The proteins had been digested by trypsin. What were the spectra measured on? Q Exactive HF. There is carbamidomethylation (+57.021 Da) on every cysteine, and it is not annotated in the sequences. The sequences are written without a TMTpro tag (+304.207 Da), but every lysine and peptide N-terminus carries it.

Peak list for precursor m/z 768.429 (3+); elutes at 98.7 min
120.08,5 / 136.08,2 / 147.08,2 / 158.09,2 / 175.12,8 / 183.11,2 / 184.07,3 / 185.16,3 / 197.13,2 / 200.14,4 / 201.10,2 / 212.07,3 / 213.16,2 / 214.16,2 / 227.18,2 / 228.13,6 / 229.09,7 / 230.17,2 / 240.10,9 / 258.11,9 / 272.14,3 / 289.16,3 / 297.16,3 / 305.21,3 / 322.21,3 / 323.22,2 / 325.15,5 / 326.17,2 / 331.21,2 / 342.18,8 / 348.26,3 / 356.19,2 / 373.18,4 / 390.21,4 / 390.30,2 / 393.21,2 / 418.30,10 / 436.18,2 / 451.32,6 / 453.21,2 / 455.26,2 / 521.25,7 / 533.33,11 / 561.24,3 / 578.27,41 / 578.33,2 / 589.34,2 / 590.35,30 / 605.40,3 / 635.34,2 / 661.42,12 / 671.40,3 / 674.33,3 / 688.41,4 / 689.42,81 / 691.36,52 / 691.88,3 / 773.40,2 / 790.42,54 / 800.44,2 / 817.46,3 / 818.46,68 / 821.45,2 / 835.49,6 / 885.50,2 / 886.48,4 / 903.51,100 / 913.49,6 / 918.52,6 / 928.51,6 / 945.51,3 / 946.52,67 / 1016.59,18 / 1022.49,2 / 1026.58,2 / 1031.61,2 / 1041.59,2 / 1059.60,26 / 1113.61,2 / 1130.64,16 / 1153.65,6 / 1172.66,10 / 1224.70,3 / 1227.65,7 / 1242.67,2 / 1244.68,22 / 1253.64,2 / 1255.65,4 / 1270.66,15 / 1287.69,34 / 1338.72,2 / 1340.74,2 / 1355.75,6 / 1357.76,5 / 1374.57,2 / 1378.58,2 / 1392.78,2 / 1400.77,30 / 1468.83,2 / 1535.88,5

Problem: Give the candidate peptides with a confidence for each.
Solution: IDGVEQLNNILVIGMTNR
Confidence: 99%

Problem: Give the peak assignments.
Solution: y1-NH3 = 158.09; y1 = 175.12; internal LV-CO = 185.16; internal LN-CO = 200.14; internal NN-CO = 201.10; internal LV = 213.16; internal IL = 227.18; internal LN = 228.13; internal NN = 229.09; internal EQ-H2O = 240.10; internal EQ = 258.11; y2-NH3 = 272.14; y2 = 289.16; tag ion = 305.21; internal LNN = 342.18; internal QLN = 356.19; y3-NH3 = 373.18; y3 = 390.21; a1 = 390.30; b1 = 418.30; internal LNNI = 455.26; y4 = 521.25; b2 = 533.33; y5-NH3 = 561.24; y5 = 578.27; b3 = 590.35; a4 = 661.42; b4-H2O = 671.40; y6-NH3 = 674.33; b4 = 689.42; y6 = 691.36; y7-NH3 = 773.40; y7 = 790.42; b5-H2O = 800.44; b5 = 818.46; y8-H2O = 885.50; y8-NH3 = 886.48; y8 = 903.51; a6 = 918.52; b6-H2O = 928.51; b6 = 946.52; y9 = 1016.59; a7 = 1031.61; b7-H2O = 1041.59; b7 = 1059.60; y10-NH3 = 1113.61; y10 = 1130.64; y11-NH3 = 1227.65; y11 = 1244.68; b9-NH3 = 1270.66; b9 = 1287.69; y12-NH3 = 1340.74; y12 = 1357.76; b10 = 1400.77

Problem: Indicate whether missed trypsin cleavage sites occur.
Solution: No missed cleavages.